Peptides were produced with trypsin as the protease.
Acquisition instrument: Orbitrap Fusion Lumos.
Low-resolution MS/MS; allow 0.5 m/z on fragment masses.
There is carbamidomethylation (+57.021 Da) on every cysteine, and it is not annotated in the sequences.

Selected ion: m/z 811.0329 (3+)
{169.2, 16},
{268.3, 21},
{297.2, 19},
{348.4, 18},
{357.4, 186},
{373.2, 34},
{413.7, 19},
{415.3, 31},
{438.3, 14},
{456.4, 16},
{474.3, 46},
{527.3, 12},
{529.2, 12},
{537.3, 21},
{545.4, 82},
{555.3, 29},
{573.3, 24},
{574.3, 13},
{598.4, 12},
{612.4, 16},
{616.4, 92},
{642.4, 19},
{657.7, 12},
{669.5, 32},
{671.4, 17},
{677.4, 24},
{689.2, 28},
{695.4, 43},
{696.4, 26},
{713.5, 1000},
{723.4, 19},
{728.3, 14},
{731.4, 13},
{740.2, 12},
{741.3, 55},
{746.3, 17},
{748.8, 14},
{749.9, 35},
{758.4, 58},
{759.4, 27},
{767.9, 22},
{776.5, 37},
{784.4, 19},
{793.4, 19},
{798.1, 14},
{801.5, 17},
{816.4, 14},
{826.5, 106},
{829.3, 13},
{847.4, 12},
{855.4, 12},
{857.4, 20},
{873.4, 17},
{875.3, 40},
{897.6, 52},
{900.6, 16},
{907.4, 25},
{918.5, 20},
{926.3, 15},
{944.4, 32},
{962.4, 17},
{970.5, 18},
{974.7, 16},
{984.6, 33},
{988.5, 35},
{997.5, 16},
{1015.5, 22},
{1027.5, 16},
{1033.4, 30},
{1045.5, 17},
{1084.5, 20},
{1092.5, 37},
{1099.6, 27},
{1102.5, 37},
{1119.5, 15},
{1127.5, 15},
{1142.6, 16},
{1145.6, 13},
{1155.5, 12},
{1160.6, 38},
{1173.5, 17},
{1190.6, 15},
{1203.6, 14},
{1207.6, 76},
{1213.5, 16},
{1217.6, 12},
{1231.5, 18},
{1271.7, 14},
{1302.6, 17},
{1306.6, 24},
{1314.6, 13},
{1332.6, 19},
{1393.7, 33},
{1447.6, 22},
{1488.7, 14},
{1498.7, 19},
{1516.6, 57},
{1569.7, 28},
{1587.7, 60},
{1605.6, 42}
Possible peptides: {"VSVEGTGEGGDGDGDDSALPAATPTR": "firm"}
Mods: none; Monoisotopic mass: 2430.0783 Da; Precursor error: -0.6 ppm; Measured neutral mass: 2430.077 Da; Residues the ladder does not order: V1-E4, G5-T6, G7-D11, G12-D13, G14-D15, P24-R26
Peak identities: y7++ at 357.4 | y3 at 373.2 | b4 at 415.3 | y4 at 474.3 | y5 at 545.4 | b6-H2O at 555.3 | b6 at 573.3 | y6 at 616.4 | y7-H2O at 695.4 | y7 at 713.5 | b8-H2O at 741.3 | b17++ at 767.9 | y8 at 826.5 | y9 at 897.6 | y10 at 984.6 | b11 at 988.5 | y11 at 1099.6 | b13 at 1160.6 | b16 at 1447.6 | b17-H2O at 1516.6 | b18-H2O at 1587.7 | b18 at 1605.6